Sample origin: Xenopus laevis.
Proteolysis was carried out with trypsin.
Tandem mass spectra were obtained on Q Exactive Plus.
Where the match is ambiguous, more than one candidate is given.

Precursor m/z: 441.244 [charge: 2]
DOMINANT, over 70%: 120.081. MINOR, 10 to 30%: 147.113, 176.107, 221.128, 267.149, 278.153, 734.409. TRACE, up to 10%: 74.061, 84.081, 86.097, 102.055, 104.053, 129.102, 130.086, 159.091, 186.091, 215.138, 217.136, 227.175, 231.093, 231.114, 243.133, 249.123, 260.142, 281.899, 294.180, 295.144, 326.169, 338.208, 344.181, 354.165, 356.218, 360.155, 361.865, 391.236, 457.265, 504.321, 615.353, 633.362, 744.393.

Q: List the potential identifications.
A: FTEILMK
Estimated confidence: 0.99

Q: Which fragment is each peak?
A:
m/z 74.061: imm(T)
m/z 84.081: imm(K-NH3)
m/z 86.097: imm(L/I)
m/z 102.055: imm(E)
m/z 104.053: imm(M)
m/z 120.081: imm(F)
m/z 129.102: y1-H2O
m/z 130.086: y1-NH3
m/z 147.113: y1
m/z 215.138: int(EI-CO)
m/z 221.128: a2
m/z 227.175: int(IL)
m/z 231.114: b2-H2O
m/z 243.133: int(EI)
m/z 249.123: b2
m/z 260.142: y2-H2O
m/z 278.153: y2
m/z 326.169: int(TEI-H2O)
m/z 338.208: int(EIL-H2O)
m/z 344.181: int(TEI)
m/z 356.218: int(EIL)
m/z 360.155: b3-H2O
m/z 391.236: y3
m/z 457.265: int(TEIL)
m/z 504.321: y4
m/z 615.353: y5-H2O
m/z 633.362: y5
m/z 734.409: y6